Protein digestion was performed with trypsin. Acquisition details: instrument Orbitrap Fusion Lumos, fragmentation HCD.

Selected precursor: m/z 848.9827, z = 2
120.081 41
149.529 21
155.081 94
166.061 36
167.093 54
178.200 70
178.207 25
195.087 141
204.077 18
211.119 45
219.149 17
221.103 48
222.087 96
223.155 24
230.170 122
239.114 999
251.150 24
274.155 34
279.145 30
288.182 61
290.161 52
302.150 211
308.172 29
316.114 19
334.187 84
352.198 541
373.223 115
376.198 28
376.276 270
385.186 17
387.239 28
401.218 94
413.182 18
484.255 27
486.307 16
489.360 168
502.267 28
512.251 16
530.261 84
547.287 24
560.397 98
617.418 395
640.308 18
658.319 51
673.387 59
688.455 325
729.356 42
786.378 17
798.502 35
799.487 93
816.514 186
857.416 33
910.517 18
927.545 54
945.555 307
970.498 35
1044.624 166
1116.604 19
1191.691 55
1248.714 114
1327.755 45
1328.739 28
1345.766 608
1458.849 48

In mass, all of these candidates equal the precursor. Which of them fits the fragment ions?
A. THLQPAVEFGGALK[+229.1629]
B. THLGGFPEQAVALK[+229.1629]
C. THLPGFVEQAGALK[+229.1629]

Candidate C. Matched b and y ion counts: 9 for A, 8 for B and 15 for C.

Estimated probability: 99%
Fragment ions:
* 120.081 = imm(F)
* 155.081 = internal PG
* 211.119 = a2
* 221.103 = b2-H2O
* 223.155 = internal HL-CO
* 230.170 = intact tag
* 239.114 = b2
* 251.150 = internal HL
* 302.150 = internal PGF
* 334.187 = b3-H2O
* 352.198 = b3
* 376.276 = y1
* 401.218 = internal PGFV
* 489.360 = y2
* 530.261 = internal PGFVE
* 560.397 = y3
* 617.418 = y4
* 658.319 = internal PGFVEQ
* 673.387 = y11^2
* 688.455 = y5
* 799.487 = y6-NH3
* 816.514 = y6
* 927.545 = y7-H2O
* 945.555 = y7
* 1044.624 = y8
* 1191.691 = y9
* 1248.714 = y10
* 1327.755 = y11-H2O
* 1328.739 = y11-NH3
* 1345.766 = y11
* 1458.849 = y12